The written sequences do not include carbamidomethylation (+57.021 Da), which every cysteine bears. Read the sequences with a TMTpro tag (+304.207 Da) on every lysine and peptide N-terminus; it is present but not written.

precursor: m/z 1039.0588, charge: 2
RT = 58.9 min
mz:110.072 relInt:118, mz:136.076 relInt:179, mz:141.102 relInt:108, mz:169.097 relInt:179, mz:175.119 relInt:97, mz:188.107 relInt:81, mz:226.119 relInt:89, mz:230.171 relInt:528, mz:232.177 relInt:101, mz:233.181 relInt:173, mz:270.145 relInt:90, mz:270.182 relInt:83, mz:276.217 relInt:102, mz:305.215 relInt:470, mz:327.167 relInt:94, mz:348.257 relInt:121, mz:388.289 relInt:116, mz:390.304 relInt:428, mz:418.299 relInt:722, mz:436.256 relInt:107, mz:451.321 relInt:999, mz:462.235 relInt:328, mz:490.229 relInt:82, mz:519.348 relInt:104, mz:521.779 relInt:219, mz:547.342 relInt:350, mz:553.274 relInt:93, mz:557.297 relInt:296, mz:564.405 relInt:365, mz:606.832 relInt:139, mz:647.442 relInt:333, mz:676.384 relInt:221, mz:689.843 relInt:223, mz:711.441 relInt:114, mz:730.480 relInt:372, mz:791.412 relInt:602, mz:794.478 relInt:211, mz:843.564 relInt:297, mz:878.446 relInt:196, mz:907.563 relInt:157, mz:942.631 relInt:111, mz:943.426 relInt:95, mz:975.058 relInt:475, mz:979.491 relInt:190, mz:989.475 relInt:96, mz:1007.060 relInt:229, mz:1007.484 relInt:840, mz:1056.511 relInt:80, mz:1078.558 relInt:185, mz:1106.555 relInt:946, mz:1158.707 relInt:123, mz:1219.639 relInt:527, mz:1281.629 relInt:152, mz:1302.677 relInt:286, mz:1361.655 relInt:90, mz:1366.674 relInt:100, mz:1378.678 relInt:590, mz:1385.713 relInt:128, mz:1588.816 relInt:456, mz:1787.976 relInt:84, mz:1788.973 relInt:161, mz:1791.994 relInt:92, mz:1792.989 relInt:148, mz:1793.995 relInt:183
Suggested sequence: IEEDSEVLM[+15.9949]M[+15.9949]IK
Probability: 99%
Formula: C77[13C]14H155N15[15N]4O30S2; Theoretical neutral mass: 2076.0980 Da; Error: +2.4 ppm; Bonds covered: 11 of 11; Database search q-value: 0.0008; Protein: Protein CutA (CUTA, O60888); Protein's organism: Homo sapiens; Neutral mass: 2076.103 Da; Order taken from the database: none
Assigned peaks:
y1 451.32
y2 564.41
y3 711.44
b1 418.30
b2 547.34
b3 676.38
b4 791.41
b5 878.45
b6 1007.48
b7 1106.56
b8 1219.64
b9 1366.67
y3-CH4SO 647.44
y4-CH4SO 794.48
y5-CH4SO 907.56
b6-H2O 989.48
b9-CH4SO 1302.68
a1 390.30
a2 519.35
a6 979.49
a7 1078.56
p-CH4SO++ 1007.06
intact tag 305.22

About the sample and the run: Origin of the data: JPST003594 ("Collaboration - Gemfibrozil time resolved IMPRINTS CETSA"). Organism: Homo sapiens. Experimental condition: strain: PC3; fraction: 7. The protease here was trypsin. The mass spectrometer used was Q Exactive, with HCD as the fragmentation method.